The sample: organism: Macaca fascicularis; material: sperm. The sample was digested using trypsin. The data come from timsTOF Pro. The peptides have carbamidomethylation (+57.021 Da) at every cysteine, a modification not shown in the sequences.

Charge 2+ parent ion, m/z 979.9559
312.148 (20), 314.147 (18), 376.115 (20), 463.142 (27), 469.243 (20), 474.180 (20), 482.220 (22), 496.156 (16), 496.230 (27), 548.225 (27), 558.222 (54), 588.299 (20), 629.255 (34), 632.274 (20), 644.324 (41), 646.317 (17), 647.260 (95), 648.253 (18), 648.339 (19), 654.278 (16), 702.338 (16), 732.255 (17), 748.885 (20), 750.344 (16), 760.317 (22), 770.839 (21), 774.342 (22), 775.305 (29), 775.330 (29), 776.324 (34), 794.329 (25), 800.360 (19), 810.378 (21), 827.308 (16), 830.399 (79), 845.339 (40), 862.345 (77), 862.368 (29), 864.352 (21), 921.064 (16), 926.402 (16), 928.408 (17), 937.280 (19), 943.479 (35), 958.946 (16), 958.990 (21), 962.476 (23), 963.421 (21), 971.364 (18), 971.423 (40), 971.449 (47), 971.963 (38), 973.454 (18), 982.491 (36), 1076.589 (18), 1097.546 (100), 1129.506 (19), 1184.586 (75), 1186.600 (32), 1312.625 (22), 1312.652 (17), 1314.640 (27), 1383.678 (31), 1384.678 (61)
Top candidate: EDMSLAQSPGIWGEDPVK (confidence 0.99)
Mods: none
Molecular formula: C85H131N21O30S
Calculated mass: 1957.9091 Da
Precursor error: -6.1 ppm
Share of listed intensity explained: 44%
Order not fixed by the main ion series: E1-M3, P9-G10, G13-K18
Peak annotations: b3 = 376.115 | b4 = 463.142 | b5-H2O = 558.222 | b6-H2O = 629.255 | y6 = 644.324 | b6 = 647.260 | y14^2+ = 748.885 | b7 = 775.330 | y7 = 830.399 | b8-NH3 = 845.339 | b8 = 862.368 | y8 = 943.479 | precursor-NH3^2+ = 971.449 | y9-H2O = 982.491 | y10 = 1097.546 | b11 = 1129.506 | y11 = 1184.586 | y12 = 1312.652 | y13 = 1383.678